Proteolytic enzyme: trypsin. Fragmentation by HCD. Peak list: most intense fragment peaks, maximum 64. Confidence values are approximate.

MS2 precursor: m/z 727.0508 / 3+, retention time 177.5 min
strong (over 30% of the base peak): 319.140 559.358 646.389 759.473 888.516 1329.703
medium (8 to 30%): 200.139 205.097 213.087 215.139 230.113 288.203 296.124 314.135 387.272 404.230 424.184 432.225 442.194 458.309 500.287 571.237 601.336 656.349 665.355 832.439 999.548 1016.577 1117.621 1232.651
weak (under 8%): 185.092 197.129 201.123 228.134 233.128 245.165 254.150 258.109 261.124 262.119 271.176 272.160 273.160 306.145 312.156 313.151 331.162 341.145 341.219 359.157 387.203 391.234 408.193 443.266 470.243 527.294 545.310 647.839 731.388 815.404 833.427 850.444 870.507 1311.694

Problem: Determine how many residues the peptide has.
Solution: Residue count: 20.

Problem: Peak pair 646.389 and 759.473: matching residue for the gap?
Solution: A difference of 113.084 is observed; it matches leucine or isoleucine (L/I), residue mass 113.084.

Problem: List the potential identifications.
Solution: GFNLLTGFPDTQEISTAVLR
P(correct): 0.99

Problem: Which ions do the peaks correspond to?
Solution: 185.092 = int PD-28 | 197.129 = int LT-18 | 200.139 = int NL-28 | 201.123 = int IS | 205.097 = b2 | 213.087 = int PD | 215.139 = int LT | 228.134 = int NL | 230.113 = int TQ | 254.150 = int LTG-18 | 258.109 = int QE | 262.119 = int FN | 271.176 = y2-17 | 272.160 = int LTG | 288.203 = y2 | 296.124 = int PDT-18 | 306.145 = int TGF | 314.135 = int PDT | 319.140 = b3 | 341.145 = int TQE-18 | 341.219 = int NLL | 359.157 = int TQE | 387.272 = y3 | 404.230 = a4 | 432.225 = b4 | 442.194 = int PDTQ | 458.309 = y4 | 527.294 = b5-18 | 545.310 = b5 | 559.358 = y5 | 571.237 = int PDTQE | 646.389 = y6 | 656.349 = y12-18^2+ | 665.355 = y12^2+ | 759.473 = y7 | 832.439 = b8-18 | 833.427 = b8-17 | 850.444 = b8 | 870.507 = y8-18 | 888.516 = y8 | 999.548 = y9-17 | 1016.577 = y9 | 1117.621 = y10 | 1232.651 = y11 | 1311.694 = y12-18 | 1329.703 = y12

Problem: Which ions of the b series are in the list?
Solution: b2, b3, b4, b5 and b8.

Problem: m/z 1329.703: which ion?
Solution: The m/z 1329.703 peak is y12, meaning the last 12 residues (PDTQEISTAVLR), charge 1+.